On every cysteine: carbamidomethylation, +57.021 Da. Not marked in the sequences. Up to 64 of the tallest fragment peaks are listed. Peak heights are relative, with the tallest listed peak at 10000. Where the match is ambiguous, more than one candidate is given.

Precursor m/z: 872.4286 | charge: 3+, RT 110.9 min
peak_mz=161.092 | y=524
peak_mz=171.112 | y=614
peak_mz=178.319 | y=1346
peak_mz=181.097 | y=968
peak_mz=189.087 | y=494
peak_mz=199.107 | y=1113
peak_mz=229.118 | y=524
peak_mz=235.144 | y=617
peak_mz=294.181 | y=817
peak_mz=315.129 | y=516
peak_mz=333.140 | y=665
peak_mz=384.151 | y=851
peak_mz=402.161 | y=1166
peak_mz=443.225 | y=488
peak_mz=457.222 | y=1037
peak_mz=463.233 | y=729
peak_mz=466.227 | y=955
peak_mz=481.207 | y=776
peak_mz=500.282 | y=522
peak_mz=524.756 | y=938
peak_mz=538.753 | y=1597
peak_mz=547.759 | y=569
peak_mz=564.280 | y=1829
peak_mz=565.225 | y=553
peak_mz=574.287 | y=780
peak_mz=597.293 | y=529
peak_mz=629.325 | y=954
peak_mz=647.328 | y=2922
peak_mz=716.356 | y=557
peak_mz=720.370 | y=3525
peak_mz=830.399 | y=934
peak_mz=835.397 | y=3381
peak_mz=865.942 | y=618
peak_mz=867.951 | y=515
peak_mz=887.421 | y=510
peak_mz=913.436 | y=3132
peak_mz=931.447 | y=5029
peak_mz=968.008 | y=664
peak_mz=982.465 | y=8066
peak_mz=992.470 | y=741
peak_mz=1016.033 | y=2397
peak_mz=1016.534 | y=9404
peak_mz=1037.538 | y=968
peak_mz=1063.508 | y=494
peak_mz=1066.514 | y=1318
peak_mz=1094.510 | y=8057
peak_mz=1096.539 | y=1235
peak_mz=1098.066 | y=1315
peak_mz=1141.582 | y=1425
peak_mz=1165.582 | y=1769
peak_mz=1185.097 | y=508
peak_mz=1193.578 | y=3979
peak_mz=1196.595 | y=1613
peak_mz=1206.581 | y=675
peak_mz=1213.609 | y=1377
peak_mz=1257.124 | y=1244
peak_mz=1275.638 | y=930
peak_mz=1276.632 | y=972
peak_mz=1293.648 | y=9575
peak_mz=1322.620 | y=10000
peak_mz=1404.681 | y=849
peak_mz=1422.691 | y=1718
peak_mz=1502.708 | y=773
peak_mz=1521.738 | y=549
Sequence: RTLEESGGTYVEPTIFDGVTNAMK (0.99)
Chemical formula: C113H179N29O40S; Precursor mass error: +2.1 ppm; Explained intensity: 70%; Bond coverage: 14 of 23; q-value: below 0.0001; Stretches of unproven order: R1-E4, T14-I15, G18-V19, N21-K24
Annotated peaks: 171.112 (int. PT-CO), 181.097 (int. PT-H2O), 199.107 (int. PT), 229.118 (int. VE), 457.222 (b9-H2O²⁺), 463.233 (y4), 466.227 (b9²⁺), 500.282 (b4), 538.753 (b10-H2O²⁺), 547.759 (b10²⁺), 564.280 (y5), 574.287 (int. PTIFD), 597.293 (b11²⁺), 629.325 (b5), 647.328 (y12²⁺), 716.356 (b6), 720.370 (y7), 830.399 (b8), 835.397 (y8), 913.436 (b9-H2O), 931.447 (b9), 982.465 (y9), 1066.514 (a10), 1094.510 (b10), 1165.582 (a11), 1193.578 (b11), 1196.595 (y11), 1275.638 (y12-H2O), 1276.632 (y12-NH3), 1293.648 (y12), 1322.620 (b12), 1404.681 (y13-H2O), 1422.691 (y13), 1502.708 (b14-H2O)

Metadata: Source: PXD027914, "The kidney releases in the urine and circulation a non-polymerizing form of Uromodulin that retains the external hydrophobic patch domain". Sample conditions: organism: Homo sapiens; method: Orbitrap Fusion Lumos, trypsin digest, EThcD. The protein sample was treated with trypsin for digestion. For these spectra the fragmentation method was HCD.